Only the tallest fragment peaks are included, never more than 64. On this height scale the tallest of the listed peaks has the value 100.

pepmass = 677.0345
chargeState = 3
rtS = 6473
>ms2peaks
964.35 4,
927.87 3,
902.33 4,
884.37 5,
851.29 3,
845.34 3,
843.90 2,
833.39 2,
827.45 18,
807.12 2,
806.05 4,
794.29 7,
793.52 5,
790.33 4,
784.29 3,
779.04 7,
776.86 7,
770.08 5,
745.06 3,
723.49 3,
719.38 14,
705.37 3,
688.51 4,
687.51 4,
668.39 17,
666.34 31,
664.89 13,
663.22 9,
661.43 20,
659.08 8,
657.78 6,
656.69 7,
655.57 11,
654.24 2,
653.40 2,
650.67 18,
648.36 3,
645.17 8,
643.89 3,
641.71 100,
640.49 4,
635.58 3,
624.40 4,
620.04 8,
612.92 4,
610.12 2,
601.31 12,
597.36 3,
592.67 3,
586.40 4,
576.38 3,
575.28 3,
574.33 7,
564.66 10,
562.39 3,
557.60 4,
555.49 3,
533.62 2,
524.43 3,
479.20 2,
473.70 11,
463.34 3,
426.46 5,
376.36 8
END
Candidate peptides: {"[TMT6plex]-VYGAGSSLYGGTITINAR": "probable"}
Formula: C87[13C]4H146N23[15N]O28
Precursor error: -1.3 ppm
Order taken from the database: V1-Y9, G10-T12, T14-R18
Peak annotations:
y5	574.33
y6	687.51
b9++	564.66
y8-H2O	827.45
b13-H2O++	719.38
y5 iso1	575.28

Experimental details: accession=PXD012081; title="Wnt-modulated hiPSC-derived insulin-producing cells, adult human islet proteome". Derived from Homo sapiens. Sample conditions: run type: fraction series; material: hiPSC-derived pancreatic endocrine cells and adult pancreatic islets (mixed in TMT pool); extract: basic pH reversed-phase peptide fraction. Proteolysis: trypsin. Acquisition: CID on Orbitrap Fusion. Fragment masses are of low resolution, good to about 0.5 m/z.